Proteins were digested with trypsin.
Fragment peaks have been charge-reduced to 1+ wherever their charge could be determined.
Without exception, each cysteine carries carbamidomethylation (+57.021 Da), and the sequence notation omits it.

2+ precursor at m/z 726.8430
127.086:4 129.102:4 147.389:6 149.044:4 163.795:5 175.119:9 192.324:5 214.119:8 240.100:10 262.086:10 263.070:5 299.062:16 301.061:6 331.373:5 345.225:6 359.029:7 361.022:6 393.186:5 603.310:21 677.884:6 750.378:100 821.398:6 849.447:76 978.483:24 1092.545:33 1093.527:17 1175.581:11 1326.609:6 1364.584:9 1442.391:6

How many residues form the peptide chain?
12 residues in total.

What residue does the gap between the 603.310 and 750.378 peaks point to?
For a gap of 147.068, the match is phenylalanine (F), with residue mass 147.068.

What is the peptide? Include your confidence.
VNM(ox)NEVFEEAVR
Confidence in the match: confident, 99%
Not ruled out: nothing close

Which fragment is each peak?
175.119: y1
214.119: b2
262.086: int(NM(ox))
345.225: y3
603.310: y5
750.378: y6
849.447: y7
978.483: y8

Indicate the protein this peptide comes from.
Ras-like GTP-binding protein RhoL (LOC113492716, A0A7E5VCV6, Trichoplusia ni), residues 156 to 167.

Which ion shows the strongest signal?
The m/z 750.378 peak is y6, meaning the last 6 residues (FEEAVR), charge 1+.

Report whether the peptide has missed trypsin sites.
No site was missed.